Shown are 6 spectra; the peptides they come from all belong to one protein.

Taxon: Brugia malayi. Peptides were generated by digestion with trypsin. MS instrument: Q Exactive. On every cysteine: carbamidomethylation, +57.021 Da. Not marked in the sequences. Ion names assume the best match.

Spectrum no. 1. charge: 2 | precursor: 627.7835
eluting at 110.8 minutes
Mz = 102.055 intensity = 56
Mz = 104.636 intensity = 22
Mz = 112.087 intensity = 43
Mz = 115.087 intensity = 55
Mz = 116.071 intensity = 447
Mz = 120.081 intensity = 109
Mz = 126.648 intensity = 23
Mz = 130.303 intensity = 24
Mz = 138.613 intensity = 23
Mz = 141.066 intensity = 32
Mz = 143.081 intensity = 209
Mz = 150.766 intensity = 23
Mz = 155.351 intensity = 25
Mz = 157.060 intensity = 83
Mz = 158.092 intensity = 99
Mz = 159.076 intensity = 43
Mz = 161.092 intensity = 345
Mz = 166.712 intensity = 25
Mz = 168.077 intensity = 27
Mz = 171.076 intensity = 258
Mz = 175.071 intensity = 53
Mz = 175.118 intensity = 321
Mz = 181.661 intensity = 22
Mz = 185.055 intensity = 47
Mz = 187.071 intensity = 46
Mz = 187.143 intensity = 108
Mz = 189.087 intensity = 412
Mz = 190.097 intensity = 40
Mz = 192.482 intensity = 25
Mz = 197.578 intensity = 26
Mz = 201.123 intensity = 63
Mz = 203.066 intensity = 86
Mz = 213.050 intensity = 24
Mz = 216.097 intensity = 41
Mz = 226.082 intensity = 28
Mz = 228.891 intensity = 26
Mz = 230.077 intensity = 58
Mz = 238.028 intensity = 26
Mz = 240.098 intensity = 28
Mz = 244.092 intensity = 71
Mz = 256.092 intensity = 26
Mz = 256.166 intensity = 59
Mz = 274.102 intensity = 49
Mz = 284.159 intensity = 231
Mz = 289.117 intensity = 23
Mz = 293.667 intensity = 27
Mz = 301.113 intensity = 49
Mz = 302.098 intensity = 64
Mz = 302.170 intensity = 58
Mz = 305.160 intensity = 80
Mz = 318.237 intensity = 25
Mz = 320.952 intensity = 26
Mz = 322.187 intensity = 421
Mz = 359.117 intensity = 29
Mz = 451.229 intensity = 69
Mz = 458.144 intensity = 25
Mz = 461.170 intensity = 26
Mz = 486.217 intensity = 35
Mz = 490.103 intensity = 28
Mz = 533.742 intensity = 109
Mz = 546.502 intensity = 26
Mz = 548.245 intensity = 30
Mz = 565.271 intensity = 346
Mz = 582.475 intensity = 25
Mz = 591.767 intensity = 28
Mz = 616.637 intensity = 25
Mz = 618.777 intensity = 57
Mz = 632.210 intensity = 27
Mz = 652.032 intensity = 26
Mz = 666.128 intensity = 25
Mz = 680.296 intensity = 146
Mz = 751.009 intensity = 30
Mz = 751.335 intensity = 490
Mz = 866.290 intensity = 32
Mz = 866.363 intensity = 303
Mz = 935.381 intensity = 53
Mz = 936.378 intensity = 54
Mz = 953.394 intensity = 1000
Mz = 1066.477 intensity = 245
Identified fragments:
m/z 102.06: imm. E
m/z 112.09: imm. R-NH3
m/z 120.08: imm. F
m/z 158.09: y1-NH3
m/z 159.08: int(DA-CO)
m/z 161.09: a2
m/z 171.08: b2-H2O
m/z 175.07: int(SD-CO)
m/z 175.12: y1
m/z 185.06: int(SD-H2O)
m/z 187.07: int(DA)
m/z 189.09: b2
m/z 201.12: int(IS)
m/z 203.07: int(SD)
m/z 216.10: int(NE-CO)
m/z 226.08: int(NE-H2O)
m/z 230.08: int(DN)
m/z 244.09: int(NE)
m/z 256.09: int(SDA-H2O)
m/z 274.10: int(SDA)
m/z 284.16: b3-H2O
m/z 301.11: int(ADN)
m/z 302.10: int(DAD)
m/z 302.17: b3
m/z 305.16: y2-NH3
m/z 322.19: y2
m/z 359.12: int(DNE)
m/z 451.23: y3
m/z 486.22: b5-H2O
m/z 533.74: y9²⁺
m/z 548.25: y4-NH3
m/z 565.27: y4
m/z 618.78: p-H2O²⁺
m/z 680.30: y5
m/z 751.34: y6
m/z 866.36: y7
m/z 935.38: y8-H2O
m/z 936.38: y8-H2O M+1
m/z 953.39: y8
m/z 1066.48: y9
Candidate sequences:
- STISDADNEFR [very high, 99%]

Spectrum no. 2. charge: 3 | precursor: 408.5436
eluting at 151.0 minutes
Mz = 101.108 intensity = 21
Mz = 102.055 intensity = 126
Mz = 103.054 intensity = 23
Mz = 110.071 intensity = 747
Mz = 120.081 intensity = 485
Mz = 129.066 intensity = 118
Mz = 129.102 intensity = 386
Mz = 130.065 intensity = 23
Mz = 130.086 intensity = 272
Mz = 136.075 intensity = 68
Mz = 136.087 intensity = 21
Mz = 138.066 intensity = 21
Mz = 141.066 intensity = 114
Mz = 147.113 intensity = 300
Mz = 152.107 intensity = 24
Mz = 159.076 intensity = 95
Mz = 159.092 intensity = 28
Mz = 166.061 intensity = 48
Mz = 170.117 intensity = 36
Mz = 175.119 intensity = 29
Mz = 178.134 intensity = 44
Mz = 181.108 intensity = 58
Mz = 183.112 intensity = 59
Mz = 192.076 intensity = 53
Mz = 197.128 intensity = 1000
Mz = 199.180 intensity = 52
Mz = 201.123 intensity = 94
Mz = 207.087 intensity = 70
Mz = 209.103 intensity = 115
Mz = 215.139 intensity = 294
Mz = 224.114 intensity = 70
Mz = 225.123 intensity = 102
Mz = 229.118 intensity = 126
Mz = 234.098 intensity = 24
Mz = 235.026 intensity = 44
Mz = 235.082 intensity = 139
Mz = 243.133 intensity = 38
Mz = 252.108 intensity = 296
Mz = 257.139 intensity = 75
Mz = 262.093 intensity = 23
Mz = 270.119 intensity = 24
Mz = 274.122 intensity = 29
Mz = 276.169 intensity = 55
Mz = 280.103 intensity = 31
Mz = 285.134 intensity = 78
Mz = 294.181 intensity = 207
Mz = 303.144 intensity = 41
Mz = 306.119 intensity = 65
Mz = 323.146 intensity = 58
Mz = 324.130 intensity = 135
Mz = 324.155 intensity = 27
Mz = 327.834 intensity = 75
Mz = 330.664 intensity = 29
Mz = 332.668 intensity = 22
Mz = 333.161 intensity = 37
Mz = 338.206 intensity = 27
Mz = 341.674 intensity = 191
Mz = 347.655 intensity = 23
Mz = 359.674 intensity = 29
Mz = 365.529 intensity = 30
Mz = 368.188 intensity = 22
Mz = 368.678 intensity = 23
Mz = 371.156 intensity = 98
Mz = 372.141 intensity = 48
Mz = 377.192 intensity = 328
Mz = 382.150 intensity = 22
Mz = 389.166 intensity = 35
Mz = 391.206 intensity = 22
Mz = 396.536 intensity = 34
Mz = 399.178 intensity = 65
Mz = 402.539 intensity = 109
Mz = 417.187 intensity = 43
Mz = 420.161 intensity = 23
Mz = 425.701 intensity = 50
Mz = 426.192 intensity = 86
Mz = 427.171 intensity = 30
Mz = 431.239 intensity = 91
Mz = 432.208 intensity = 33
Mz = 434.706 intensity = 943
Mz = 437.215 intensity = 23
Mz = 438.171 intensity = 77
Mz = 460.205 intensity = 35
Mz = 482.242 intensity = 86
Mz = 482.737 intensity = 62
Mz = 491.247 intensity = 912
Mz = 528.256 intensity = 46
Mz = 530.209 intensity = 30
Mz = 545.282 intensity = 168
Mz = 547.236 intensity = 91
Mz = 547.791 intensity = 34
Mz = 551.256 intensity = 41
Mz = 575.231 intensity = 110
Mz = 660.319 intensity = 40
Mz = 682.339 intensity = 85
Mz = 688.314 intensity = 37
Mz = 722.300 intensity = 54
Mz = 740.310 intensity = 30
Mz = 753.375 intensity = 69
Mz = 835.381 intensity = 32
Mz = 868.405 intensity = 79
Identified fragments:
m/z 101.11: imm. K
m/z 102.06: a1
m/z 110.07: imm. H
m/z 120.08: imm. F
m/z 129.10: y1-H2O
m/z 130.09: y1-NH3
m/z 147.11: y1
m/z 181.11: int(AH-CO)
m/z 201.12: int(LD-CO)
m/z 209.10: int(AH)
m/z 215.14: a2
m/z 224.11: int(HN-CO)
m/z 225.12: b2-H2O
m/z 229.12: int(LD)
m/z 243.13: b2
m/z 252.11: int(HN)
m/z 257.14: int(HF-CO)
m/z 276.17: y2-H2O
m/z 285.13: int(HF)
m/z 294.18: y2
m/z 323.15: int(AHN)
m/z 324.13: int(DAH)
m/z 327.83: y8³⁺
m/z 333.16: y5-NH3²⁺
m/z 338.21: b3-H2O
m/z 341.67: y5²⁺
m/z 365.53: y9³⁺
m/z 368.68: y6-NH3²⁺
m/z 377.19: y6²⁺
m/z 389.17: int(HNH)
m/z 399.18: int(NHF)
m/z 402.54: p-H2O³⁺
m/z 425.70: y7-H2O²⁺
m/z 426.19: y7-NH3²⁺
m/z 431.24: y3
m/z 434.71: y7²⁺
m/z 437.22: int(LDAH)
m/z 438.17: int(DAHN)
m/z 460.21: int(AHNH)
m/z 482.24: y8-H2O²⁺
m/z 482.74: y8-NH3²⁺
m/z 491.25: y8²⁺
m/z 528.26: y4-NH3
m/z 545.28: y4
m/z 547.79: y9²⁺
m/z 682.34: y5
m/z 753.38: y6
m/z 868.41: y7
Candidate sequences:
- ELLDAHNHFK [very high, 99%]

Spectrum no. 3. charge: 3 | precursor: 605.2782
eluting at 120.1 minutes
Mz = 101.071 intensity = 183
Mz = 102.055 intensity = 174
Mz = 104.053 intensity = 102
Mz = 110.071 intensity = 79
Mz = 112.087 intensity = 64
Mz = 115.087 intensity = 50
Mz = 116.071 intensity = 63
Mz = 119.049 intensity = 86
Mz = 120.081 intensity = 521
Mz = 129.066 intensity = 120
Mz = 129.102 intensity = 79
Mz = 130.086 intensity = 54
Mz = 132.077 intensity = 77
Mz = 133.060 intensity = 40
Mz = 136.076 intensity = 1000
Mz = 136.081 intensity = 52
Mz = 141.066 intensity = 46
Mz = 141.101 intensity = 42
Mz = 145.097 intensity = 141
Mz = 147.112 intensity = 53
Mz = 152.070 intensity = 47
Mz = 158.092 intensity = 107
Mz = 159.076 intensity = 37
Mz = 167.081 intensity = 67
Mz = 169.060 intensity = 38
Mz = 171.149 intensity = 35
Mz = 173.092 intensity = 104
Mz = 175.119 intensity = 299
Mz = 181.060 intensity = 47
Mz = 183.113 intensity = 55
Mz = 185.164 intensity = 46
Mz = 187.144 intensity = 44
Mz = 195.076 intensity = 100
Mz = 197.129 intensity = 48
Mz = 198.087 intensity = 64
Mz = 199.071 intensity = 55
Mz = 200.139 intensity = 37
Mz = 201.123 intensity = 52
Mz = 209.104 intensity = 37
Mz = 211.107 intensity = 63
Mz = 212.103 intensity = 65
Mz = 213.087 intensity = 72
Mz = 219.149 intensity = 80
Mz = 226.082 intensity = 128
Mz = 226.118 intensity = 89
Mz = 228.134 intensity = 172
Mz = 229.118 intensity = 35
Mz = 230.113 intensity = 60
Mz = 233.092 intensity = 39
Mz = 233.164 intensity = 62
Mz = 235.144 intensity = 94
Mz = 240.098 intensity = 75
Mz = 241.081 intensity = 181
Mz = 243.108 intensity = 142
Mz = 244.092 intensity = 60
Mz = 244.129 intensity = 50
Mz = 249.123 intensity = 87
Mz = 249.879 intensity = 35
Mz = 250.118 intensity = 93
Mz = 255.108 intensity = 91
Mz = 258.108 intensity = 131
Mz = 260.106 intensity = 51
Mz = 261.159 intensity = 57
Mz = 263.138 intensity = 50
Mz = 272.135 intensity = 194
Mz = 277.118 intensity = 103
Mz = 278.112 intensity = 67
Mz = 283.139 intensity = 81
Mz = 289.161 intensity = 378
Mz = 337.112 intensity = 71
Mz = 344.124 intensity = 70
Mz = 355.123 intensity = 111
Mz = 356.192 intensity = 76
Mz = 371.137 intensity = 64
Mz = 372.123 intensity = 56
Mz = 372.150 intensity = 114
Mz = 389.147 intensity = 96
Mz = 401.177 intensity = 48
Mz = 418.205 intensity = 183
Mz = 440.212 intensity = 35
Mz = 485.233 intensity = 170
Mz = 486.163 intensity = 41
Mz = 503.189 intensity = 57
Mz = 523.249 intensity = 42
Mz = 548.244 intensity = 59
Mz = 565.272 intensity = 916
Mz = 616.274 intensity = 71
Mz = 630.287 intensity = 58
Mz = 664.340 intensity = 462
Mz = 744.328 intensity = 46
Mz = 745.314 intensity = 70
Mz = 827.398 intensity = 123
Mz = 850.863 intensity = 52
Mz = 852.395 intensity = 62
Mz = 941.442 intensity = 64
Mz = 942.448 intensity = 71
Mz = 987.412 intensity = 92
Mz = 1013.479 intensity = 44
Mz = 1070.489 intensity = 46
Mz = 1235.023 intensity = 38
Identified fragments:
m/z 101.07: imm. Q
m/z 102.06: imm. E
m/z 104.05: imm. M
m/z 112.09: imm. R-NH3
m/z 120.08: imm. F
m/z 136.08: imm. Y
m/z 158.09: y1-NH3
m/z 175.12: y1
m/z 200.14: a2
m/z 211.11: b2-NH3
m/z 226.08: int(EN-H2O)
m/z 228.13: b2
m/z 230.11: int(QE-CO)
m/z 235.14: int(YV-CO)
m/z 240.10: int(QE-H2O)
m/z 243.11: int(NQ)
m/z 244.09: int(EN)
m/z 249.12: int(FE-CO)
m/z 250.12: int(NY-CO)
m/z 258.11: int(QE)
m/z 260.11: int(MQ)
m/z 263.14: int(YV)
m/z 272.14: y2-NH3
m/z 277.12: int(FE)
m/z 278.11: int(NY)
m/z 283.14: y4²⁺
m/z 289.16: y2
m/z 356.19: b3
m/z 371.14: int(QEM-H2O)
m/z 372.15: int(NQE)
m/z 389.15: int(QEM)
m/z 401.18: y3-NH3
m/z 418.21: y3
m/z 485.23: b4
m/z 503.19: int(NQEM)
m/z 548.24: y4-NH3
m/z 565.27: y4
m/z 616.27: b5
m/z 664.34: y5
m/z 744.33: b6
m/z 827.40: y6
m/z 850.86: y13²⁺
m/z 941.44: y7
m/z 942.45: y7 M+1
m/z 987.41: b8
m/z 1070.49: y8
Candidate sequences:
- INQEMQENYVFENR [very high, 99%]

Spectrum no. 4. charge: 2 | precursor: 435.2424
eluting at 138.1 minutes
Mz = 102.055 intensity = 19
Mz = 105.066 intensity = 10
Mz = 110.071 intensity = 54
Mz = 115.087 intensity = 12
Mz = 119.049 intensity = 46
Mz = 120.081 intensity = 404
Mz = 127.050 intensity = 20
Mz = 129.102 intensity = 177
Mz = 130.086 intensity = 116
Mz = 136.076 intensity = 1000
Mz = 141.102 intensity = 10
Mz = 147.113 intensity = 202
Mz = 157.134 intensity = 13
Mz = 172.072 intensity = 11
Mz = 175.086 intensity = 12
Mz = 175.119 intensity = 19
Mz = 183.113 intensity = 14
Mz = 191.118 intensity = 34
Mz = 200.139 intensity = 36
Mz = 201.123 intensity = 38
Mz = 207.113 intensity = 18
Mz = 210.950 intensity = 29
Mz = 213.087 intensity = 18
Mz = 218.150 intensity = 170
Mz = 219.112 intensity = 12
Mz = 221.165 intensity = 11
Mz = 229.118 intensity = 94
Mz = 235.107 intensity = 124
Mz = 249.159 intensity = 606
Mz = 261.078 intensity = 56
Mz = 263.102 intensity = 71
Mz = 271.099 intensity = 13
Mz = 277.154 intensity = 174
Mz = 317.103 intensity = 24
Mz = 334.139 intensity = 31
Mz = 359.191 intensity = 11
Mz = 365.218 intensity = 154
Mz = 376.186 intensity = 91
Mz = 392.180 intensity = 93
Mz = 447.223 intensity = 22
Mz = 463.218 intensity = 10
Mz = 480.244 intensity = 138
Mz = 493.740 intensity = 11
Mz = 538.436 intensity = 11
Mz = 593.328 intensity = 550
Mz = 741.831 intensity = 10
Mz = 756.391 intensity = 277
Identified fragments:
m/z 120.08: imm. F
m/z 129.10: y1-H2O
m/z 130.09: y1-NH3
m/z 136.08: imm. Y
m/z 147.11: y1
m/z 191.12: int(FA-CO)
m/z 200.14: y2-H2O
m/z 201.12: y2-NH3
m/z 218.15: y2
m/z 219.11: int(FA)
m/z 229.12: int(LD)
m/z 235.11: int(DF-CO)
m/z 249.16: a2
m/z 263.10: int(DF)
m/z 277.15: b2
m/z 334.14: int(DFA)
m/z 365.22: y3
m/z 376.19: int(LDF)
m/z 392.18: int(YLD)
m/z 447.22: int(LDFA)
m/z 463.22: y4-NH3
m/z 480.24: y4
m/z 593.33: y5
m/z 756.39: y6
Candidate sequences:
- LYLDFAK [very high, 99%]

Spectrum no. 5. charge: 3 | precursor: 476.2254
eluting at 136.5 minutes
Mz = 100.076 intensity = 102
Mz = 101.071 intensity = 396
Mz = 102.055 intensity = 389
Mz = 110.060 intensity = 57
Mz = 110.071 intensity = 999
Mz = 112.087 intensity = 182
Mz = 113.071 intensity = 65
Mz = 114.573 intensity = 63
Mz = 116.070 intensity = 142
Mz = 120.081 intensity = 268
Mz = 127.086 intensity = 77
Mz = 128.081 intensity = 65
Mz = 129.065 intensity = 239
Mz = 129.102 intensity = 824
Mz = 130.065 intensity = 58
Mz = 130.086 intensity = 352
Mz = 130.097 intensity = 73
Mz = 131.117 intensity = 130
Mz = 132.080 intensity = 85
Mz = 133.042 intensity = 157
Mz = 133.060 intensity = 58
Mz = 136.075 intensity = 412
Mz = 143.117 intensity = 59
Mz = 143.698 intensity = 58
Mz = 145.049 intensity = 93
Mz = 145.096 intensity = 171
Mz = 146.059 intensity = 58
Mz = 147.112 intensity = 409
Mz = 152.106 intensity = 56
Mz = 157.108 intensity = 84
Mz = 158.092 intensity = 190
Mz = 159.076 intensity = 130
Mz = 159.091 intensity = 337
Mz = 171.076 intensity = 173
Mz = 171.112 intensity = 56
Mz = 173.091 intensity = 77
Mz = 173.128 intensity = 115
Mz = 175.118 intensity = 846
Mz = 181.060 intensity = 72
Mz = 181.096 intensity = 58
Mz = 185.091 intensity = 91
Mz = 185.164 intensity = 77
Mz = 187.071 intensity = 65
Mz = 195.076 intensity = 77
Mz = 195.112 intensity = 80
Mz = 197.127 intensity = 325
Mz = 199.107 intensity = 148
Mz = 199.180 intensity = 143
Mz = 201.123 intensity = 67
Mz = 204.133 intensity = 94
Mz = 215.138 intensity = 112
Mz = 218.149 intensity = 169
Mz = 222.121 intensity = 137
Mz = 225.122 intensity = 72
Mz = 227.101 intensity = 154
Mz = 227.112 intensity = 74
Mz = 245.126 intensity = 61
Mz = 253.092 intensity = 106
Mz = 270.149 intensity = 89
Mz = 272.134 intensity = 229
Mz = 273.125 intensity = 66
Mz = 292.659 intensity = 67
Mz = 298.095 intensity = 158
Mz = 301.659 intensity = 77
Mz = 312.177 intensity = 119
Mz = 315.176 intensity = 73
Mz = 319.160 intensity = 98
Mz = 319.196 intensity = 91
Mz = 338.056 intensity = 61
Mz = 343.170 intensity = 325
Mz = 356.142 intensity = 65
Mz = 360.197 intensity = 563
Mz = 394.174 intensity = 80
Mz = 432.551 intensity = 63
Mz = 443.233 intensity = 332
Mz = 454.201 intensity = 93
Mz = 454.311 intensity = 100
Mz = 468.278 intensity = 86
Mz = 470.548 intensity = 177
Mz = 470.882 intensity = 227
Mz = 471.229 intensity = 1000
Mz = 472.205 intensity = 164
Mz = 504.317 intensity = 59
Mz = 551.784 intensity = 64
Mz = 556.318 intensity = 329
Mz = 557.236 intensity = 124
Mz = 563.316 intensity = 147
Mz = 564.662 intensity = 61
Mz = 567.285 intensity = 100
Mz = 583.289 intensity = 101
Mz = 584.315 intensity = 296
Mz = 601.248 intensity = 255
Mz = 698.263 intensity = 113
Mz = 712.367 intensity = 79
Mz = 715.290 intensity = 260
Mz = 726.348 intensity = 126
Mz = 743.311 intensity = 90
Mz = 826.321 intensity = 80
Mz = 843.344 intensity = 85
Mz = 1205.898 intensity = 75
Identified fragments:
m/z 101.07: imm. Q
m/z 102.06: imm. E
m/z 110.07: imm. H
m/z 112.09: imm. R-NH3
m/z 133.04: imm. C(cam)
m/z 157.11: y1-H2O
m/z 158.09: y1-NH3
m/z 175.12: y1
m/z 227.11: b4-H2O²⁺
m/z 272.13: b2
m/z 292.66: b5²⁺
m/z 312.18: y2
m/z 315.18: a3
m/z 343.17: b3
m/z 443.23: a4
m/z 454.20: b4-NH3
m/z 470.55: p-NH3³⁺
m/z 470.88: p-NH3³⁺ M+1
m/z 471.23: b4
m/z 472.21: y3
m/z 556.32: a5
m/z 567.29: b5-NH3
m/z 584.32: b5
m/z 601.25: y4
m/z 698.26: y5-NH3
m/z 712.37: b6
m/z 715.29: y5
m/z 826.32: y6-NH3
m/z 843.34: y6
Candidate sequences:
- RDAQLQNECHR [very high, 99%]

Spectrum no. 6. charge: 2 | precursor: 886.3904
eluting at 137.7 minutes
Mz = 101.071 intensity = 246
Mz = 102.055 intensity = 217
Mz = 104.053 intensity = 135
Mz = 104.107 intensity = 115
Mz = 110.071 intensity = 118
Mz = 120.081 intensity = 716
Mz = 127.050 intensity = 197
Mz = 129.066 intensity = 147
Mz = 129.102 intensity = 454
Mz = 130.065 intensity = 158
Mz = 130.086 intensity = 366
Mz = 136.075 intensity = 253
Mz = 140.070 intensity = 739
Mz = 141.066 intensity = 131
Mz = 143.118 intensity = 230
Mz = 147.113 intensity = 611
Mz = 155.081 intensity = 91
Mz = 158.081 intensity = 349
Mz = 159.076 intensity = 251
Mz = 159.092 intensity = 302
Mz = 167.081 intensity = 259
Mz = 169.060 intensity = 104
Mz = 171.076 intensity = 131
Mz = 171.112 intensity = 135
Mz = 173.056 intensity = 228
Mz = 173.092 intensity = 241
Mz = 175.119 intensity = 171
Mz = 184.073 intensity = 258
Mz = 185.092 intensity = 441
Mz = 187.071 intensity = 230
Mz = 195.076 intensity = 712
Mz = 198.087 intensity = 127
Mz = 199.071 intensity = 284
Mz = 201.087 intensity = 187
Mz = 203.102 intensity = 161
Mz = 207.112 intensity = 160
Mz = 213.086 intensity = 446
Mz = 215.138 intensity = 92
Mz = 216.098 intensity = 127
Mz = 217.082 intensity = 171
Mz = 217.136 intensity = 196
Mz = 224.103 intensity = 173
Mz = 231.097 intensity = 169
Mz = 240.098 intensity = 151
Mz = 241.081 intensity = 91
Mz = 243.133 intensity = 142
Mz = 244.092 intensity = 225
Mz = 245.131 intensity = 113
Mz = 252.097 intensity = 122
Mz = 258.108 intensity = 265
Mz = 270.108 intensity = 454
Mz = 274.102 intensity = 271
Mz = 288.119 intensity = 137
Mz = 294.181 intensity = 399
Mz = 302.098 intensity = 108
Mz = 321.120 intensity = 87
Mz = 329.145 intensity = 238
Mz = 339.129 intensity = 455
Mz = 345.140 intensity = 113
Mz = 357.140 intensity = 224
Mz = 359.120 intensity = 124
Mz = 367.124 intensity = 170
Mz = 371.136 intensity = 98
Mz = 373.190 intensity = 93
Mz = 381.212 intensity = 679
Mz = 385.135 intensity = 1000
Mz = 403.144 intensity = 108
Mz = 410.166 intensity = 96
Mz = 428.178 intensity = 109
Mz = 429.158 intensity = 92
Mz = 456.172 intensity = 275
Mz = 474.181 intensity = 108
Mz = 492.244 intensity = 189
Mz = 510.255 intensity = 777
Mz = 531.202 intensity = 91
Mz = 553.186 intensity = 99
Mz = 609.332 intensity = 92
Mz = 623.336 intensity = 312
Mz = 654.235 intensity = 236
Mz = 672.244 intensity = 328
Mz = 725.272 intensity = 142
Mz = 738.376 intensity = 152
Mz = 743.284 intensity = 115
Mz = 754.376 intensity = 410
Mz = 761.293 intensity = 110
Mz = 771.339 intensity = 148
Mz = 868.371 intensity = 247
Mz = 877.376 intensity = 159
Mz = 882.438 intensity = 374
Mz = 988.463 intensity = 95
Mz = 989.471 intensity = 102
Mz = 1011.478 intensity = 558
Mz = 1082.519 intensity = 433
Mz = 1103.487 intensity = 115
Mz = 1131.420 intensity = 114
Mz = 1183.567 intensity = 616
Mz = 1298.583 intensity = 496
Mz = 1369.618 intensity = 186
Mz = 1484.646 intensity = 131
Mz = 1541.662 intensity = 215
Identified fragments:
m/z 101.07: imm. Q
m/z 102.06: a1
m/z 104.05: imm. M
m/z 120.08: imm. F
m/z 129.10: y1-H2O
m/z 130.09: y1-NH3
m/z 141.07: int(TG-H2O)
m/z 147.11: y1
m/z 155.08: int(TA-H2O)
m/z 159.08: int(TG)
m/z 173.06: int(GD)
m/z 173.09: int(TA)
m/z 187.07: int(DA)
m/z 199.07: int(DT-H2O)
m/z 201.09: int(AE)
m/z 203.10: a2
m/z 213.09: b2-H2O
m/z 215.14: int(IE-CO)
m/z 217.08: int(DT)
m/z 217.14: int(MI-CO)
m/z 231.10: b2
m/z 240.10: int(EQ-H2O)
m/z 243.13: int(IE)
m/z 244.09: int(GDA)
m/z 245.13: int(MI)
m/z 258.11: int(EQ)
m/z 270.11: b3-H2O
m/z 274.10: int(TGD)
m/z 288.12: b3
m/z 294.18: y2
m/z 302.10: int(DAD)
m/z 329.15: int(AEQ)
m/z 345.14: int(TGDA)
m/z 359.12: int(GDAD)
m/z 373.19: int(QMI)
m/z 381.21: y3
m/z 385.14: b4-H2O
m/z 403.14: b4
m/z 456.17: b5-H2O
m/z 474.18: b5
m/z 492.24: y4-H2O
m/z 510.26: y4
m/z 623.34: y5
m/z 672.24: b7-H2O
m/z 743.28: b8-H2O
m/z 754.38: y6
m/z 761.29: b8
m/z 771.34: y14²⁺
m/z 877.38: p-H2O²⁺
m/z 882.44: y7
m/z 1011.48: y8
m/z 1082.52: y9
m/z 1131.42: b11-H2O
m/z 1183.57: y10
m/z 1298.58: y11
m/z 1369.62: y12
m/z 1484.65: y13
m/z 1541.66: y14
Candidate sequences:
- ETGDADTAEQMIESFK [very high, 99%]

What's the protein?
Alpha-actinin, sarcomeric (Bma-atn-1, A0A4E9FQY1).

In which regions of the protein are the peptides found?
LYLDFAK (538-544), ELLDAHNHFK (574-583), STISDADNEFR (584-594), RDAQLQNECHR (643-653), INQEMQENYVFENR (720-733), ETGDADTAEQMIESFK (847-862).

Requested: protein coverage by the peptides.
8% coverage, from 69 of 917 residues.